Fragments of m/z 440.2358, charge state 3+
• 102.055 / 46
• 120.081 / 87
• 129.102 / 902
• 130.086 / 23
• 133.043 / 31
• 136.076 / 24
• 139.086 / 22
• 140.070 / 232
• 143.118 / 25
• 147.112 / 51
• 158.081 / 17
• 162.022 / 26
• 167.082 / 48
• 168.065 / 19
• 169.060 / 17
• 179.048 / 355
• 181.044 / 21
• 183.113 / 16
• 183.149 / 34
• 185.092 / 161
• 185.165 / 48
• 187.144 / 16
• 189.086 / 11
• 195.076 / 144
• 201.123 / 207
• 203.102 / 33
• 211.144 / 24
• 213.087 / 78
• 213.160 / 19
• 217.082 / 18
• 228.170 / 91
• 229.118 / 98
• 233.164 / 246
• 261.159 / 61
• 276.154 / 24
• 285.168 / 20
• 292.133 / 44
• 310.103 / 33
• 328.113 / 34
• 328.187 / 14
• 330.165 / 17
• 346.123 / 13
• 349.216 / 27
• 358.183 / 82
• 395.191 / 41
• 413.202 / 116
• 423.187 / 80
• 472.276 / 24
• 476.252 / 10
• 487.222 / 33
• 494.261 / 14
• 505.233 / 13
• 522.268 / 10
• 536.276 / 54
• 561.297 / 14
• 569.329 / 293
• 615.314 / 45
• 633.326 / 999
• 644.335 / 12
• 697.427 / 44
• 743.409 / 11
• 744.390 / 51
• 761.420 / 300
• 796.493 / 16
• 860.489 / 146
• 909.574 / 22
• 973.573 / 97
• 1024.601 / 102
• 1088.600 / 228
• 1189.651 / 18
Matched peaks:
a1 102.055
y1-H2O 129.102
y1-NH3 130.086
y1 147.112
a2 203.102
b2-H2O 213.087
y2 276.154
b3-H2O 328.113
internal DIV 328.187
internal TDI 330.165
b3 346.123
y3 423.187
y4-CH4SO 472.276
internal PLM(ox)E 487.222
y4 536.276
y5-CH4SO 569.329
y5-H2O 615.314
y5 633.326
y6-CH4SO 697.427
y6-H2O 743.409
y6-NH3 744.390
y6 761.420
y7-CH4SO 796.493
y7 860.489
y8-CH4SO 909.574
y8 973.573
y9-CH4SO 1024.601
y9 1088.600
y10 1189.651
Matches:
#1 ETDIVKPLM(ox)EK [99%]
Modifications: oxidation on M9
Elemental formula: C57H99N13O20S
Calculated monoisotopic mass: 1317.6850 Da
Precursor mass error: +0.4 ppm
Matched intensity: 60%
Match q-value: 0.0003
Neutral mass: 1317.686 Da

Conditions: Sampled organism(s): Flavobacterium johnsoniae. Experimental condition: strain: CJ1827 (streptomycin-resistant derivative of ATCC 17061); material: cell lysate; medium: Casitone Yeast Extract (CYE); extract: anti-GFP co-immunoprecipitation after DSSO cross-linking. Enzyme used for proteolysis: trypsin. MS used: Q Exactive Plus. Where isotope peaks gave a fragment's charge, it was converted to its singly charged m/z.